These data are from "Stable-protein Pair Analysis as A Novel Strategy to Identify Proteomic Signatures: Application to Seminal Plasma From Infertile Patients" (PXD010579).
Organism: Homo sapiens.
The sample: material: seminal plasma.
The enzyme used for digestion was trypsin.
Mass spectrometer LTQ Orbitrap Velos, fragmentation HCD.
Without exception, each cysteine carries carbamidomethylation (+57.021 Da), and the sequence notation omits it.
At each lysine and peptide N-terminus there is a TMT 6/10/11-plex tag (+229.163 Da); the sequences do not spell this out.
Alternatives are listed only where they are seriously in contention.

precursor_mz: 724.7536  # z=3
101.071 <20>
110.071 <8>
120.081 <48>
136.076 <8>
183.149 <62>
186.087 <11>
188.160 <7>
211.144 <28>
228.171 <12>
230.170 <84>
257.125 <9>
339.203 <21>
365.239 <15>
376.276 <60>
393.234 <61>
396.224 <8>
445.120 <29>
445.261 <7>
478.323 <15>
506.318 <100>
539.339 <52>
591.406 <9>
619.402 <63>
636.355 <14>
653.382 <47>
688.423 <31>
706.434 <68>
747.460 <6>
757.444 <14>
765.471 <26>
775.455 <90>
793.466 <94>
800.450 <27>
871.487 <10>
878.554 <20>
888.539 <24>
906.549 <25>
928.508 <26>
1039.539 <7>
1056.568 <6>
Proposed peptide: YLISSIPLQGAFNYK
Conf.: 99%
PTMs: only the fixed ones
Monoisotopic mass: 2171.2396 Da
Explained intensity: 93%
Protein's organism: Homo sapiens
Measured neutral mass: 2171.239 Da
Fragment ions: 101.071 -> immonium Q, 120.081 -> immonium F, 136.076 -> immonium Y, 183.149 -> int(IP-CO), 186.087 -> int(QG), 211.144 -> int(IP), 230.170 -> whole tag, 257.125 -> int(QGA), 339.203 -> int(PLQ), 365.239 -> a1+, 376.276 -> y1+, 393.234 -> b1+, 396.224 -> int(PLQG), 478.323 -> a2+, 506.318 -> b2+, 539.339 -> y2+, 591.406 -> a3+, 619.402 -> b3+, 636.355 -> y3-NH3+, 653.382 -> y3+, 688.423 -> b4-H2O+, 706.434 -> b4+, 765.471 -> a5+, 775.455 -> b5-H2O+, 793.466 -> b5+, 800.450 -> y4+, 871.487 -> y5+, 878.554 -> a6+, 888.539 -> b6-H2O+, 906.549 -> b6+, 928.508 -> y6+, 1039.539 -> y7-NH3+, 1056.568 -> y7+